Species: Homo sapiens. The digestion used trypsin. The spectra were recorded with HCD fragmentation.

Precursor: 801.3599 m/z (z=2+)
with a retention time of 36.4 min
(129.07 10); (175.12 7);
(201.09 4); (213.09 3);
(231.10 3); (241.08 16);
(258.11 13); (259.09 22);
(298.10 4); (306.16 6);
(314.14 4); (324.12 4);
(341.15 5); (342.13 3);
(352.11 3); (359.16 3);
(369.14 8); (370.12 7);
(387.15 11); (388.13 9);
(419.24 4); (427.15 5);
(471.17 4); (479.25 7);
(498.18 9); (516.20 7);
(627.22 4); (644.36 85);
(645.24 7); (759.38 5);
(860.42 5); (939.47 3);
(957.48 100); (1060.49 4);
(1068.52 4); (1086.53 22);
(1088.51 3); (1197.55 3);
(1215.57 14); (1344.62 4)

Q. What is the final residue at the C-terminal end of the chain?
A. R, that is, arginine.

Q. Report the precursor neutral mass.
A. It comes to 1600.705 Da, via (m/z − 1.00728) × 2.

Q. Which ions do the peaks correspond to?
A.
957.48: y8+
644.36: y5+
1086.53: y9+
259.09: internal Q[Deamidated]E
241.08: b3-NH3+
1215.57: y10+
258.11: b3+
387.15: b4+
129.07: b2+
498.18: b5-H2O+
388.13: internal Q[Deamidated]EE
369.14: b4-H2O+
516.20: b5+
175.12: y1+
645.24: b6+
479.25: y8++
370.12: b4-NH3+
306.16: y2+
341.15: internal DPQ
759.38: y6+
860.42: y7+
1344.62: y11+
201.09: internal AQ[Deamidated]
419.24: y3+
627.22: b6-H2O+
314.14: internal PTD
1068.52: y9-H2O+
213.09: internal DP
1197.55: y10-H2O+
231.10: internal Q[Deamidated]E-CO
359.16: a4+
939.47: y8-H2O+

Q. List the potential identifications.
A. GAQ[Deamidated]EEEPTDPQLMR
Estimated probability: 99%

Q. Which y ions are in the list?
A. y1, y2, y3, y5, y6, y7, y8, y9, y10 and y11.

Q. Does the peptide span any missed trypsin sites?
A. No missed sites.

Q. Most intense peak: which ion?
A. The peak at m/z 957.48 is assigned to y8+, which represents the last 8 residues (PTDPQLMR), charge 1+.

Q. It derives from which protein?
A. Pre-B-cell leukemia transcription factor 1 (PBX1, P40424), residues 94 to 107.